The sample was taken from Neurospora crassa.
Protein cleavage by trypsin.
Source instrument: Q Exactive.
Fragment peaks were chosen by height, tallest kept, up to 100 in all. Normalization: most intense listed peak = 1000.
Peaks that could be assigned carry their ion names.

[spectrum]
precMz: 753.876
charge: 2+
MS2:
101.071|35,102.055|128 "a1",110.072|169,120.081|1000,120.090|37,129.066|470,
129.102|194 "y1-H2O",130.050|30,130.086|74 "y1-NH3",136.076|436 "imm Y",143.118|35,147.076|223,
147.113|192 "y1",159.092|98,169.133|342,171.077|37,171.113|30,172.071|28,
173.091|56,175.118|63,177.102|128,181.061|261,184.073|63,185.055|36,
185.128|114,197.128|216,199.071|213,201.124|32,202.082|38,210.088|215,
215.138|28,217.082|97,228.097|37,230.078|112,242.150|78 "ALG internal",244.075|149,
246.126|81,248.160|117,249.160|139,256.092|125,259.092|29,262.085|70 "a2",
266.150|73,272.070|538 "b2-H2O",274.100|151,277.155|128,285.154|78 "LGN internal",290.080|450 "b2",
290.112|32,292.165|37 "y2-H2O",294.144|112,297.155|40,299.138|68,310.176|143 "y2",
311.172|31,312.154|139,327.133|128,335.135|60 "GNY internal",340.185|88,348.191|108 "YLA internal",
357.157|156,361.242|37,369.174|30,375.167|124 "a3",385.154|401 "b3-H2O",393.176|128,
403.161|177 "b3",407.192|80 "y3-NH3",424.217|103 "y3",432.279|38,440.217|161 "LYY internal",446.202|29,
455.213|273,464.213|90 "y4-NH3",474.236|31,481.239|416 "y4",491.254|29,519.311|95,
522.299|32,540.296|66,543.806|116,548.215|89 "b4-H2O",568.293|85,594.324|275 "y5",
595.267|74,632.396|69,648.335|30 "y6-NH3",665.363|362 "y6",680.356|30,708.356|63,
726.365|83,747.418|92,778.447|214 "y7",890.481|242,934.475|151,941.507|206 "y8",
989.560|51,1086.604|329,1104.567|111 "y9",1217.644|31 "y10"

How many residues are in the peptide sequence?
Peptide length = 12 residues.

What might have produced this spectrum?
EC(cam)LYYLALGNYK
Assignment confidence: 90%
Alternative assignments: nothing close

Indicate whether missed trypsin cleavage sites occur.
Zero.

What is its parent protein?
Mitochondrial fission 1 protein (mtp-2, Q7S8M1), residues 74 to 85.